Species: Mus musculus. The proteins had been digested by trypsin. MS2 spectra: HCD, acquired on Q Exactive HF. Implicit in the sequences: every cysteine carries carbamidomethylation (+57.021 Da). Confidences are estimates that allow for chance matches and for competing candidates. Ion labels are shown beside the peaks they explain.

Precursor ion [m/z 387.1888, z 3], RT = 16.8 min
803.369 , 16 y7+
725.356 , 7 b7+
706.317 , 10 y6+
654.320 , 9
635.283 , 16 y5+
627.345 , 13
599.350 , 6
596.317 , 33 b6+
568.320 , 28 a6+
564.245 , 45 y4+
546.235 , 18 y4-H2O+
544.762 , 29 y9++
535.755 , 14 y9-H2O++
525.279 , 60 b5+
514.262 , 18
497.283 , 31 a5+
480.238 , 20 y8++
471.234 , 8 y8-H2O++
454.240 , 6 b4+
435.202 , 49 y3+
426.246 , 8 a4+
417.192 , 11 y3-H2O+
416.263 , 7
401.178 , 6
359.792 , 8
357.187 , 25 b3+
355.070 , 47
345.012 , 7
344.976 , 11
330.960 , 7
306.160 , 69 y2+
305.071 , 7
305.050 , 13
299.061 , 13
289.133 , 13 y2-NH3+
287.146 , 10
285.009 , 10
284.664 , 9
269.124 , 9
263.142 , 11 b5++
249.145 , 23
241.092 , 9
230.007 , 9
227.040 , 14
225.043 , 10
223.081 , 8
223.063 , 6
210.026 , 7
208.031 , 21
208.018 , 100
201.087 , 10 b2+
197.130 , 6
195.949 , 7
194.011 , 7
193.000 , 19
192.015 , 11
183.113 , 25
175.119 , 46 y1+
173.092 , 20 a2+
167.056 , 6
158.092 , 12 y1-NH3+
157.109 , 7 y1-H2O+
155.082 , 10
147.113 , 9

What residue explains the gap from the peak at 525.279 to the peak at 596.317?
The gap is 71.038, which matches alanine (A), residue mass 71.037.

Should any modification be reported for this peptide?
No.

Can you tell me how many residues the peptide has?
A total of 10 residues.

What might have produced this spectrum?
AERPAAEEMR
Probability: 0.99
Alternatives: none in contention

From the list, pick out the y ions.
y1, y2, y3, y4, y5, y6, y7, y8 and y9.